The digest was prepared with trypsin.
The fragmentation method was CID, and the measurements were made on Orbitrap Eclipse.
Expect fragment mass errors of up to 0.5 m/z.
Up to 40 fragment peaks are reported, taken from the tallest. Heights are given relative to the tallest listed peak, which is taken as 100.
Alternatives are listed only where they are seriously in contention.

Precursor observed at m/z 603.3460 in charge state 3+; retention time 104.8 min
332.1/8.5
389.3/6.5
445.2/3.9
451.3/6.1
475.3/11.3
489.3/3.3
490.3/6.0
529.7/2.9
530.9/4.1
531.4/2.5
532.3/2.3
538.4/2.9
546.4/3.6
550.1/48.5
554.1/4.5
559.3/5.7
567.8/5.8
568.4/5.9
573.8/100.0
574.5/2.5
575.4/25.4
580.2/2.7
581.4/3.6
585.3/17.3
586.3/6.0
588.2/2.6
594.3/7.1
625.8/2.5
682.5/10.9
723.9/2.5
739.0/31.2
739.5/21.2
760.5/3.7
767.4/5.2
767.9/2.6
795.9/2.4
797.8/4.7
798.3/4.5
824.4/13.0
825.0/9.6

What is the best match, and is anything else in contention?
(+304.21)-RLEDAFLTLIGGGAA
P(correct): 99%

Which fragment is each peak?
y5 332.1, b2 574.5, b7^2 575.4, b9^2 682.5, b10^2 739.0, b12^2 795.9, b13^2 824.4, a2 546.4

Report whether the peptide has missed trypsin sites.
Count: 1. Location: after R1.

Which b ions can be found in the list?
b2, b7, b9, b10, b12 and b13.

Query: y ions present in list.
y5.